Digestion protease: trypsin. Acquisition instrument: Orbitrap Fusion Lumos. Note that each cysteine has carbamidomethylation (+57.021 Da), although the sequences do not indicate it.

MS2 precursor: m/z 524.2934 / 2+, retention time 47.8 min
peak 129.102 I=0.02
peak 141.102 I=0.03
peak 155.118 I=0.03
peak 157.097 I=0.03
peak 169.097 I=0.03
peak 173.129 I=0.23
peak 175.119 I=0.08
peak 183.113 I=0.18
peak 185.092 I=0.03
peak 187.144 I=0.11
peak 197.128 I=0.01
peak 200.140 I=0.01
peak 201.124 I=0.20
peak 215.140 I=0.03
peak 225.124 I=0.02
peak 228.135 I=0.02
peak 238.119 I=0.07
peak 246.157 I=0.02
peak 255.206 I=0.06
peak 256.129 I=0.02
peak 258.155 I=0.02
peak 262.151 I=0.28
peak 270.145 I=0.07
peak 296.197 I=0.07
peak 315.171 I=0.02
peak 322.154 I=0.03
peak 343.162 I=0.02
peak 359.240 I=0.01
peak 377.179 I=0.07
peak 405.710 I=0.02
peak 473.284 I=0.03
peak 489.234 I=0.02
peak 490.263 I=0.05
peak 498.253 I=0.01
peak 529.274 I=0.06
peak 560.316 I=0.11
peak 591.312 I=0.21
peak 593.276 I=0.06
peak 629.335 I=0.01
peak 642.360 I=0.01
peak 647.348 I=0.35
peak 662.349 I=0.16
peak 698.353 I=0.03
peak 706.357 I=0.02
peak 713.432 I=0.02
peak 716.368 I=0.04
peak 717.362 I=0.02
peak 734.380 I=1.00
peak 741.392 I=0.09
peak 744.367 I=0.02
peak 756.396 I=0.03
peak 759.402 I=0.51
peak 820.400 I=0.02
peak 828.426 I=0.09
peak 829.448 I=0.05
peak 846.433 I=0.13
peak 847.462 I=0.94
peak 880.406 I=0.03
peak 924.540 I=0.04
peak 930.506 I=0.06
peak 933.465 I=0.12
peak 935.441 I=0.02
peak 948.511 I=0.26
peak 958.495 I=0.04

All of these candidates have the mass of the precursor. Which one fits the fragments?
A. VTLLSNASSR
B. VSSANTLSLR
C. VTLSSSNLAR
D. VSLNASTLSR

C fits best. Matched b and y ions stand at 6 for A, 2 for B, 10 for C and 3 for D.

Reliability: firm, 99%
Annotation: y1+ 175.12, y2+ 246.16, y3+ 359.24, y4+ 473.28, y5+ 560.32, y6+ 647.35, y7+ 734.38, y8+ 847.46, y9+ 948.51, b2+ 201.12, y6-H2O+ 629.34, y6-H2O++ 315.17, y7-H2O+ 716.37, y8-H2O+ 829.45, y9-H2O+ 930.51, b2-H2O+ 183.11, b3-H2O+ 296.20, a2+ 173.13, internal-TL-CO 187.14, internal-TL-H2O 197.13, internal-NL-CO 200.14, internal-TL 215.14, internal-NL 228.14